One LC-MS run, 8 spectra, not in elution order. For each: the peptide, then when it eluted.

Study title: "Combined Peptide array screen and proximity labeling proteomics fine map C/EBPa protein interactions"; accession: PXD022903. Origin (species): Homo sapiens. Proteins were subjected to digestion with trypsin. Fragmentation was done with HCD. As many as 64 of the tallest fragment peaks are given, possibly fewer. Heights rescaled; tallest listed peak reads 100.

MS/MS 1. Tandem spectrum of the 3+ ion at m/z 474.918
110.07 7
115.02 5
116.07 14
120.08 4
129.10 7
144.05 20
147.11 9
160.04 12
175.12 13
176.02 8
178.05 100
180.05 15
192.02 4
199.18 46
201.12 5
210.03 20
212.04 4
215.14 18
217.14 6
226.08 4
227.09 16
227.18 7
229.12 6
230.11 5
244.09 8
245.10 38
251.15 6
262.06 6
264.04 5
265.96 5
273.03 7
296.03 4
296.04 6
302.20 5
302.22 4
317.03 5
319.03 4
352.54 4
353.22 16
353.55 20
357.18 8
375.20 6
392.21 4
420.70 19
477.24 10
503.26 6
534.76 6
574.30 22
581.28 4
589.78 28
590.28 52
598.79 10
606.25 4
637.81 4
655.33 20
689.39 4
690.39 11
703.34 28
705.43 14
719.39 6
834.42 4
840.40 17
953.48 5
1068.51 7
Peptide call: LLQDLHEAQAER - 0.99
Fragment assignments: 590.28 = y10-NH3^2, 199.18 = a2, 589.78 = y10-H2O^2, 703.34 = y6, 574.30 = y5, 655.33 = y11^2, 420.70 = y7^2, 840.40 = y7, 175.12 = y1, 598.79 = y10^2, 477.24 = y8^2, 357.18 = int. LQD, 227.18 = b2, 1068.51 = y9, 110.07 = imm H, 375.20 = y3, 503.26 = y4, 534.76 = y9^2, 953.48 = y8
Elution time: 35.7 minutes

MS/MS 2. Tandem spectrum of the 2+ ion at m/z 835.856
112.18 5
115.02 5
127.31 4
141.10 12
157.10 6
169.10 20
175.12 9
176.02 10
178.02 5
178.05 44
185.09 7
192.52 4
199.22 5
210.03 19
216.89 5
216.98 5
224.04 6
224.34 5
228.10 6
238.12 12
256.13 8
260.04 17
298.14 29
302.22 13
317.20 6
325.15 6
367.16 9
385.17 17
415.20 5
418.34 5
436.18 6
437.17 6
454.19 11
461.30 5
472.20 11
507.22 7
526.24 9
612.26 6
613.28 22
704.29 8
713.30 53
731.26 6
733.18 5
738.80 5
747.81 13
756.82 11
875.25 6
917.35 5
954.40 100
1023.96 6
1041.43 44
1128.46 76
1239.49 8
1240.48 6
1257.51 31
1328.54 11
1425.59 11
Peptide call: ASSPAESSPEDSGYMR - 0.99
Fragment assignments: 954.40 = y8, 1128.46 = y10, 713.30 = y13^2, 1041.43 = y9, 1257.51 = y11, 298.14 = int. PAE, 613.28 = y5, 169.10 = int. PA, 385.17 = int. SPAE, 747.81 = y14-H2O^2, 238.12 = int. SPA-H2O, 141.10 = int. PA-CO, 1328.54 = y12, 472.20 = int. PAESS, 756.82 = y14^2, 1425.59 = y13, 175.12 = y1, 526.24 = y4, 1239.49 = y11-H2O, 256.13 = int. SPA, 704.29 = y13-H2O^2, 185.09 = int. SP, 228.10 = b3-H2O, 1240.48 = y11-NH3, 612.26 = b7-H2O, 157.10 = int. SP-CO, 325.15 = b4-H2O
Elution time: 32.4 minutes

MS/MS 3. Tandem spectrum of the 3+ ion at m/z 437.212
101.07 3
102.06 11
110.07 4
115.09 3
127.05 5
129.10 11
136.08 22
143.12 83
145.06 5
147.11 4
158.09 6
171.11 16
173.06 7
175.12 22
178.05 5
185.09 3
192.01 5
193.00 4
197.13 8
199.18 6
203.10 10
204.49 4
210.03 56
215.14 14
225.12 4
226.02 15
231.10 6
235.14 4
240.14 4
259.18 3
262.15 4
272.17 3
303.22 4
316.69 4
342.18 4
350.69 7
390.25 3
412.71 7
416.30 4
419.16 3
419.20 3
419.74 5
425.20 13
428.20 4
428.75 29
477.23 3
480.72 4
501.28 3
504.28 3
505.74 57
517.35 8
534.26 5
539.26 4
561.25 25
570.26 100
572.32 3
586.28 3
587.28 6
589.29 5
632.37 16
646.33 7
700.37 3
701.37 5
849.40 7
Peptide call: GLEGERENYSR - 0.99
Fragment assignments: 570.26 = y9^2, 143.12 = a2, 505.74 = y8^2, 561.25 = y9-H2O^2, 136.08 = imm Y, 175.12 = y1, 171.11 = b2, 102.06 = imm E, 412.71 = y6^2, 158.09 = y1-NH3, 262.15 = y2, 539.26 = y4, 477.23 = y7^2
Elution time: 15.8 minutes

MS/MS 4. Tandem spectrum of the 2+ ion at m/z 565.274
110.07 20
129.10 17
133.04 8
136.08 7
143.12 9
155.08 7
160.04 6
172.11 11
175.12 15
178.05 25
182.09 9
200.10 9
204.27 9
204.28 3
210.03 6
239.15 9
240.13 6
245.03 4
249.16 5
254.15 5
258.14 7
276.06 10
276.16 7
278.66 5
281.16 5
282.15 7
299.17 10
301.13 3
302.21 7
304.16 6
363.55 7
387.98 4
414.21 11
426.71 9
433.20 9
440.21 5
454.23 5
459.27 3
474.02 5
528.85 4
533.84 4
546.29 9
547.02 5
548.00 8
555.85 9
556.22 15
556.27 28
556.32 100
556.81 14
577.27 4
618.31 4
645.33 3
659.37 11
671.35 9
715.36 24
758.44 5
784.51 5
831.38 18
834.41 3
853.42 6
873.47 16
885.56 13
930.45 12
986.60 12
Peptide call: QAVC[Carbamidomethyl]DPGNIR - 0.99
Fragment assignments: 556.32 = y5, 556.27 = precursor-H2O^2, 831.38 = y7, 556.22 = b5-H2O, 175.12 = y1, 930.45 = y8, 172.11 = a2, 299.17 = b3, 182.09 = b2-H2O, 200.10 = b2, 671.35 = y6, 133.04 = imm C(cam), 282.15 = b3-NH3, 278.66 = y5^2, 281.16 = b3-H2O, 459.27 = y4
Elution time: 24.8 minutes

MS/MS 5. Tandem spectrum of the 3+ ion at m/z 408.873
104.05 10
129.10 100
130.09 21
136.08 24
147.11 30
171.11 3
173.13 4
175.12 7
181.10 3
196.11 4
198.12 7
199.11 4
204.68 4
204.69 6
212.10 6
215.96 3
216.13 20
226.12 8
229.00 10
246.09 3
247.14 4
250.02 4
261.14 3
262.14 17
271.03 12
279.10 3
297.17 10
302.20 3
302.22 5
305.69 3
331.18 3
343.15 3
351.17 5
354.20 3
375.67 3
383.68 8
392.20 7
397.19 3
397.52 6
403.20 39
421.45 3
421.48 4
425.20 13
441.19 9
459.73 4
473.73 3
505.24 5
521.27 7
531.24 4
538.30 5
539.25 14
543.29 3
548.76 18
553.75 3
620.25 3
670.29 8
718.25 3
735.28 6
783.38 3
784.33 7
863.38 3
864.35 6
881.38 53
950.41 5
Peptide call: KSKPNMNYDK - 0.99
Fragment assignments: 129.10 = y1-H2O, 881.38 = y7, 403.20 = precursor-NH3^3, 147.11 = y1, 136.08 = imm Y, 130.09 = y1-NH3, 216.13 = b2, 548.76 = y9^2, 262.14 = y2, 539.25 = y4, 425.20 = y3, 104.05 = imm M, 441.19 = y7^2, 670.29 = y5, 198.12 = b2-H2O, 392.20 = b7-NH3^2, 784.33 = y6, 212.10 = int. PN, 735.28 = int. PNMNYD, 864.35 = y7-NH3, 505.24 = y8^2, 538.30 = b5-NH3, 531.24 = b9-NH3^2, 199.11 = b2-NH3, 863.38 = y7-H2O, 279.10 = int. YD, 473.73 = b8-NH3^2, 343.15 = int. PNM, 246.09 = int. NM, 620.25 = int. PNMNY, 783.38 = b7-NH3
Elution time: 7.5 minutes

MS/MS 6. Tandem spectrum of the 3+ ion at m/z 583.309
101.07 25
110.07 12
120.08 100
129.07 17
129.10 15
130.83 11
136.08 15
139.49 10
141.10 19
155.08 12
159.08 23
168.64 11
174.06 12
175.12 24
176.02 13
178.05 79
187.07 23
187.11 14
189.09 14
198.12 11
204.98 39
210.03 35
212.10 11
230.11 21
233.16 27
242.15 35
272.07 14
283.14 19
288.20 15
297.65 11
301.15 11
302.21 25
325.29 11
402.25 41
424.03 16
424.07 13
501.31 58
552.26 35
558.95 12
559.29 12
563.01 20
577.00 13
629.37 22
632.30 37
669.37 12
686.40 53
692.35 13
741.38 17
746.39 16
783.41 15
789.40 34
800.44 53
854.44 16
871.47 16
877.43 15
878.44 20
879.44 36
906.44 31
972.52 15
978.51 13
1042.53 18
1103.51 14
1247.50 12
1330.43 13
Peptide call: AGIATQFSTANGQVNLR - 0.99
Fragment assignments: 120.08 = imm F, 501.31 = y4, 686.40 = y6, 800.44 = y7, 402.25 = y3, 242.15 = b3, 101.07 = a2, 175.12 = y1, 629.37 = y5, 283.14 = int. ATQ-H2O, 1042.53 = y10-NH3, 129.07 = b2, 854.44 = y8-NH3, 871.47 = y8, 877.43 = b9, 783.41 = y7-NH3, 288.20 = y2, 972.52 = y9, 669.37 = y6-NH3, 301.15 = int. ATQ
Elution time: 60.7 minutes

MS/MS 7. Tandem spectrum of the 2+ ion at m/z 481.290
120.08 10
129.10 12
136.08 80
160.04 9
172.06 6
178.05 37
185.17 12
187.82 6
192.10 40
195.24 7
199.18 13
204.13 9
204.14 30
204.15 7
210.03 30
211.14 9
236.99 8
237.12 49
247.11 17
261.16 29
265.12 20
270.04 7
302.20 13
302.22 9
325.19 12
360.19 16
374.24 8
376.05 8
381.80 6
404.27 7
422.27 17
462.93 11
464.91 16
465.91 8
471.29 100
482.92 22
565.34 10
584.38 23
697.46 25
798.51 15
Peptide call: YTIIPLNK - 0.99
Fragment assignments: 471.29 = y4, 136.08 = imm Y, 237.12 = a2, 261.16 = y2, 697.46 = y6, 584.38 = y5, 265.12 = b2, 247.11 = b2-H2O, 360.19 = b3-H2O, 798.51 = y7, 129.10 = y1-H2O, 325.19 = int. PLN, 211.14 = int. IP, 374.24 = y3
Elution time: 58.2 minutes

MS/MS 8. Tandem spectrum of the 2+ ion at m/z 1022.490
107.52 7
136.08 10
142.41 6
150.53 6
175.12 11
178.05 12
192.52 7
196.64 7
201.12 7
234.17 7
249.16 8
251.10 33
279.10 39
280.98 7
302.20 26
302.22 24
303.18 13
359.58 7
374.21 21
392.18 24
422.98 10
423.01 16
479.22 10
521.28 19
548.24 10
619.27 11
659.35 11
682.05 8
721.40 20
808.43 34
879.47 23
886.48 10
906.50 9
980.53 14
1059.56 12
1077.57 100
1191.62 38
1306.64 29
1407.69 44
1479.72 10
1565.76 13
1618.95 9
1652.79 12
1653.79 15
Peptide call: DYLSSATDNPTASSLFAQR - 0.99
Fragment assignments: 1077.57 = y10, 1407.69 = y13, 279.10 = b2, 1191.62 = y11, 808.43 = y7, 251.10 = a2, 1306.64 = y12, 392.18 = b3, 879.47 = y8, 374.21 = y3, 721.40 = y6, 521.28 = y4, 1653.79 = y16 isotope, 1565.76 = y15, 303.18 = y2, 1652.79 = y16, 1059.56 = y10-H2O, 619.27 = b6-H2O, 175.12 = y1, 136.08 = imm Y, 479.22 = b4, 548.24 = b5-H2O, 201.12 = int. LS
Elution time: 82.8 minutes